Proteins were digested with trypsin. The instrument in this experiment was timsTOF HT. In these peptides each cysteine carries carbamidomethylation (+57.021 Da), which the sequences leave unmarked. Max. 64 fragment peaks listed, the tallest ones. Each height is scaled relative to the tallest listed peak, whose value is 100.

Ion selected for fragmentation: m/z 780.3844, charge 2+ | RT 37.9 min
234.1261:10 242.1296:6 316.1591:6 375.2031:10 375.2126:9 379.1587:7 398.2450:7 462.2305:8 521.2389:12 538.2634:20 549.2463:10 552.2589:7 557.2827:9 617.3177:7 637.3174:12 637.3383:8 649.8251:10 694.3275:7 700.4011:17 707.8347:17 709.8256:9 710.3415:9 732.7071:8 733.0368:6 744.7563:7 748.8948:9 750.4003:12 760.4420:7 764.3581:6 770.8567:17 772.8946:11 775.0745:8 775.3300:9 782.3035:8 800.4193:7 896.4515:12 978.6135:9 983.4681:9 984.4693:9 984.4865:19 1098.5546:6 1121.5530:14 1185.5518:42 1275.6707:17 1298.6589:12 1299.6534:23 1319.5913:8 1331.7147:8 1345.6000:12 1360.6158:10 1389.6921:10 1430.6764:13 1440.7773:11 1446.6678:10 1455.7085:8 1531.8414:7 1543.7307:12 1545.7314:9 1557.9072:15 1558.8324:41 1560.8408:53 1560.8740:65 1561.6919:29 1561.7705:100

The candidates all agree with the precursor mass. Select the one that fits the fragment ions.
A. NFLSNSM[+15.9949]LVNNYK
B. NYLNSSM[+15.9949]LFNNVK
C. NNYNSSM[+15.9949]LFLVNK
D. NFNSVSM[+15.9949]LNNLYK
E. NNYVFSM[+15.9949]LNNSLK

It is A, NFLSNSM[+15.9949]LVNNYK. A count of matched b and y ions gives 9 for A, 0 for B, 0 for C, 2 for D and 0 for E.

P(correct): 0.99
Matched peaks:
1185.55  y10
538.26  y4
984.49  y8
1121.55  y10-CH4SO
1298.66  y11
750.40  y6
521.24  y4-NH3
375.20  b3
234.13  a2
649.83  y11++
462.23  b4
637.34  y5